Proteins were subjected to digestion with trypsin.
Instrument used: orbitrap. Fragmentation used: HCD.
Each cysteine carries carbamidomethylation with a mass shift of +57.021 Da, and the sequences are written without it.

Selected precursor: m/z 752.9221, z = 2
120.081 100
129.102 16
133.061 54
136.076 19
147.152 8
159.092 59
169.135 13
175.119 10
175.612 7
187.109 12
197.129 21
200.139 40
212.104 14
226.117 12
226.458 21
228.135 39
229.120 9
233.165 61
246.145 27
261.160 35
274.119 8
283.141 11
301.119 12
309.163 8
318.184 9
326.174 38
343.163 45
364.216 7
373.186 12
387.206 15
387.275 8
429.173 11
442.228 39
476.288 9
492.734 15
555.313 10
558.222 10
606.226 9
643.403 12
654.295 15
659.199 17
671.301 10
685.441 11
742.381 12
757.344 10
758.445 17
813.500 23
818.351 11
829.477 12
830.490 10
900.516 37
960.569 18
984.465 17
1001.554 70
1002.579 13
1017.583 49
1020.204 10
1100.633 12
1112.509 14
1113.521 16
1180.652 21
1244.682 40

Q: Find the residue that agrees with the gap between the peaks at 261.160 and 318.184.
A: Taking the difference yields 57.024, in agreement with glycine (G), residue mass 57.021.

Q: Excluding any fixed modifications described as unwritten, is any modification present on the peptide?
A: Negative.

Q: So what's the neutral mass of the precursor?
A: Take the m/z, subtract 1.00728, multiply what remains by 2, and you get 1503.830 Da.

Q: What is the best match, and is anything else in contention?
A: LFGSVTAADVVNAIK
How sure: confident

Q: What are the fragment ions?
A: y(6) = 643.403; y(7) = 758.445; y(8) = 829.477; y(9) = 900.516; y(10) = 1001.554; y(11) = 1100.633; y(13) = 1244.682; b(2) = 261.160; b(3) = 318.184; y(1)-H2O = 129.102; b(4)-H2O = 387.206; a(2) = 233.165; immonium F = 120.081

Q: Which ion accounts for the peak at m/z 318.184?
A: The signal at m/z 318.184 corresponds to b(3), namely the first 3 residues (LFG), charge 1+.

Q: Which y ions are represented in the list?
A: y6, y7, y8, y9, y10, y11 and y13.

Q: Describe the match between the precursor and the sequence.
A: The theoretical m/z is 752.9221, which gives an error of 0.0 ppm.

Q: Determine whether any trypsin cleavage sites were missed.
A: Count: 0.